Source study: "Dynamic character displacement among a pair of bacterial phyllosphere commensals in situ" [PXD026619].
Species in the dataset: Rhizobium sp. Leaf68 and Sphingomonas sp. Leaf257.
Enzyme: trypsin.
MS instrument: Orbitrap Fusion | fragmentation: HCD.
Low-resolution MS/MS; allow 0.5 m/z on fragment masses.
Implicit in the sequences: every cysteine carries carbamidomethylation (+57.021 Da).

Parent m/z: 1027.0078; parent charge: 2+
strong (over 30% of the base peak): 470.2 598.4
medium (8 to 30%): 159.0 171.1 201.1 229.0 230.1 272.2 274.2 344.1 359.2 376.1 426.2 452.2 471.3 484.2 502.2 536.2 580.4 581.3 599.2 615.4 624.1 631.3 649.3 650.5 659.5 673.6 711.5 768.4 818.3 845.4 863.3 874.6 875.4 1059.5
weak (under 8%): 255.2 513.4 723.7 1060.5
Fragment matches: b2 159.0 | y2-NH3 255.2 | y2 272.2 | b3 274.2 | a4 359.2 | y4-H2O 452.2 | y4 470.2 | y4 iso1 471.3 | b5-H2O 484.2 | b5 502.2 | y5-H2O 580.4 | y5-NH3 581.3 | y5 598.4 | y5 iso1 599.2 | b6-H2O 631.3 | b6 649.3 | y6 711.5 | b8-H2O 845.4 | y7 874.6 | y7 iso1 875.4 | y9 1059.5 | y9 iso1 1060.5
Candidates:
  SADIDFLTMGQYLQPTPR (near certain)
Mods: none; Measured neutral mass: 2052.001 Da; Stretches of unproven order: S1-A2, I4-D5, L7-M9, G10-Q11, P15-T16, P17-R18